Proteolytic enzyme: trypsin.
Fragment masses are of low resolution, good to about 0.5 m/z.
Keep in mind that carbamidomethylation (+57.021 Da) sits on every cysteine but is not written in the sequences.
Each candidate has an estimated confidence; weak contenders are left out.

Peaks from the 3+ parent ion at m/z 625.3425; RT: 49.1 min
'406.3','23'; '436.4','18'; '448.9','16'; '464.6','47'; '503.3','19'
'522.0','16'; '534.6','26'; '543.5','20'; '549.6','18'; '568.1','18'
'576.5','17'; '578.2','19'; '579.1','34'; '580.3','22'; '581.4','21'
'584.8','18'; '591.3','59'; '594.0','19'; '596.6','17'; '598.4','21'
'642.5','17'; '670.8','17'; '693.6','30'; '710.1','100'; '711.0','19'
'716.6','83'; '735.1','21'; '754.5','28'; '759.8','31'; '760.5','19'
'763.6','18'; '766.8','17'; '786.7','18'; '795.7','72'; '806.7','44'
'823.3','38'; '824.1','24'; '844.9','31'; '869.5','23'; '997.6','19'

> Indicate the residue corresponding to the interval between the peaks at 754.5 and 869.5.
A gap of 115.0 fits aspartate (D), residue mass 115.0.

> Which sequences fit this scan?
1. KQPLIIIAGADYGQGSSR (99%)

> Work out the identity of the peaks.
[(406.3, "y4"), (503.3, "b10++"), (591.3, "y6 or y12++"), (642.5, "b12++"), (693.6, "b6"), (735.1, "b14++"), (754.5, "y7"), (763.6, "b15++"), (806.7, "b7"), (869.5, "y8"), (997.6, "y10")]

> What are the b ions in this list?
b6, b7, b10, b12, b14 and b15.